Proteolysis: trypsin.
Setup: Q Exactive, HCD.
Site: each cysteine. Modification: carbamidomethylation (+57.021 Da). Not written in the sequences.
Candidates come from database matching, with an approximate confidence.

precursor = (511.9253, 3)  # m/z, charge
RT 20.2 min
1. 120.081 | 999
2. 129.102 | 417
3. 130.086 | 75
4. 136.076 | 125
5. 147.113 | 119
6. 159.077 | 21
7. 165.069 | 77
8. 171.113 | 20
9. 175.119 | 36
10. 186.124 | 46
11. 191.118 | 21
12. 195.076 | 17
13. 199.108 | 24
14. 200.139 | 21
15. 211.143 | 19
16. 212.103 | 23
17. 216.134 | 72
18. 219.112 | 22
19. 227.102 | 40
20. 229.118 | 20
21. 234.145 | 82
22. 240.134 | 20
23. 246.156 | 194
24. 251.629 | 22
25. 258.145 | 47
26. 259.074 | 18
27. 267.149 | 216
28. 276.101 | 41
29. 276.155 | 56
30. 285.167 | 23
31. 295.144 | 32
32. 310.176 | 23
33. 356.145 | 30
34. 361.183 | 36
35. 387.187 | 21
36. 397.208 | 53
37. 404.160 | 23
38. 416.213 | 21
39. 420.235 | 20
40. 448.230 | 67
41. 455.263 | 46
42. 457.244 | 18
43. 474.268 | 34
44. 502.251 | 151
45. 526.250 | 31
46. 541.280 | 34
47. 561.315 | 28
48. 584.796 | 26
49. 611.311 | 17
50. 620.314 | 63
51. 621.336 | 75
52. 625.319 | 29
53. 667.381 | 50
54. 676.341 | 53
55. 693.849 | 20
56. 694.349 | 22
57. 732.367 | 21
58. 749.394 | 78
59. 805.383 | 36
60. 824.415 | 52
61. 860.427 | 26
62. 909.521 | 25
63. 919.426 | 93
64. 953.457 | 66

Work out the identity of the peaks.
mz,ion
147.113,y1+ +K
234.145,y2+ +S
397.208,y3+ +Y
199.108,y3++
526.250,y4+ +E
625.319,y5+ +V
824.415,y7+ +AQ
953.457,y8+ +E
541.280,y9++ +K
584.796,y10++ +S
620.314,y11++ +A
693.849,y12++ +F
295.144,b2+ +FF
129.102,y1-H2O+
130.086,y1-NH3+
216.134,y2-H2O+
611.311,y11-H2O++
267.149,a2+
159.077,int(AS)
191.118,int(FA-CO)
219.112,int(FA)
229.118,int(VE)
240.134,int(KE-H2O)
258.145,int(KE)
416.213,int(ASKE)
120.081,imm. F
136.076,imm. Y
694.349,y12++ isotope

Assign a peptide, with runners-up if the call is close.
FFASKEAQVEYSK, near certain

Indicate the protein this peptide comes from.
Extracellular solute-binding protein family 1 (Cthe_1020, A3DE73, Acetivibrio thermocellus), residues 355 to 367.

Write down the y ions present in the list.
y1, y2, y3, y4, y5, y7, y8, y9, y10, y11 and y12.

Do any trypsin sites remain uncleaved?
The enzyme failed to cut after K5, giving a count of 1.

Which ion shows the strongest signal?
The peak at m/z 120.081 comes from imm. F, that is, the immonium ion of phenylalanine.